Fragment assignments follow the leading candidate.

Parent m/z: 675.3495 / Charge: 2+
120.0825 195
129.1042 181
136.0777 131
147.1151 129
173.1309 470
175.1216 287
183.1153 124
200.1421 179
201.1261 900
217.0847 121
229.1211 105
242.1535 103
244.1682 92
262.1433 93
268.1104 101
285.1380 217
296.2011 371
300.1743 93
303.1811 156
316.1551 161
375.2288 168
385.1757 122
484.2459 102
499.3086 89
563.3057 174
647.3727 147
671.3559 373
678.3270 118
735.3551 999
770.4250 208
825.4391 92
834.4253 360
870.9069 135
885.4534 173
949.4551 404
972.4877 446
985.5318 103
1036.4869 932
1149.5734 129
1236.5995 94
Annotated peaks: y1 = 175.1216, y2 = 303.1811, y4 = 563.3057, y5 = 678.3270, y6 = 735.3551, y7 = 834.4253, y8 = 949.4551, y9 = 1036.4869, y10 = 1149.5734, y11 = 1236.5995, b2 = 201.1261, y4-CH4SO = 499.3086, y6-CH4SO = 671.3559, y7-CH4SO = 770.4250, y8-CH4SO = 885.4534, y9-CH4SO = 972.4877, b2-H2O = 183.1153, b3-H2O = 296.2011, a2 = 173.1309, internal IQ = 242.1535, internal ISD = 316.1551
Putative peptide: LSISDVGDM(+15.99)IQR
P(correct): 99%
Elemental formula: C55H96N16O21S
Precursor mass error: +13.9 ppm
Bonds covered: 10 of 11
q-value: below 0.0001
Neutral mass: 1348.684 Da

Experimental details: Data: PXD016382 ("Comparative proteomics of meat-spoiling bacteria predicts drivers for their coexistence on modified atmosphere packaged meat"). The protease here was trypsin. Peptides were fragmented with HCD and the spectra were recorded on Q Exactive HF-X.